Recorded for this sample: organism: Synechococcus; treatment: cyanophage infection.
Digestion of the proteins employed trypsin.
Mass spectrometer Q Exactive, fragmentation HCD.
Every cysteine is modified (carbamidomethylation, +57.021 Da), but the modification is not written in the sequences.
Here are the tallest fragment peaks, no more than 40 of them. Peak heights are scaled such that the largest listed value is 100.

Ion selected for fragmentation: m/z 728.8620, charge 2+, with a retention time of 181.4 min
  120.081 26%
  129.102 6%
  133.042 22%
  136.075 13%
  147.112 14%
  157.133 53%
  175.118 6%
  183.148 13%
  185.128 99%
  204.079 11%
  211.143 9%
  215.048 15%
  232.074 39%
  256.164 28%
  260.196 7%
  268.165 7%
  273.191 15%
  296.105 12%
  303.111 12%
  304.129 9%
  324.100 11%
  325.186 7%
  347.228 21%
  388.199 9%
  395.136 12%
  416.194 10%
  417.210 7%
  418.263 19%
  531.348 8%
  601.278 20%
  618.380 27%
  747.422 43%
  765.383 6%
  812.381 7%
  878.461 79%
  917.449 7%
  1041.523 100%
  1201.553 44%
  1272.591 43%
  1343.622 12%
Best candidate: LAACYMESLASLK, confident, 99%
Elemental formula: C63H105N15O20S2 | Calculated mass: 1455.7102 Da | Mass error: -0.5 ppm | Explained intensity: 85% | Bonds covered: 12 of 12 | Neutral mass: 1455.709 Da | Residues the ladder does not order: none
Fragment matches: 1041.52 y9, 185.13 b2, 878.46 y8, 157.13 a2, 1201.55 y10, 1272.59 y11, 747.42 y7, 232.07 internal AC, 256.16 b3, 618.38 y6, 133.04 immonium C(cam), 347.23 y3, 601.28 y10²⁺, 418.26 y4, 147.11 y1, 136.08 immonium Y, 296.11 internal CY-CO, 1343.62 y12, 303.11 internal AAC, 395.14 internal ACY, 324.10 internal CY, 204.08 internal AC-CO, 416.19 b4, 388.20 a4, 531.35 y5, 260.20 y2, 129.10 y1-H2O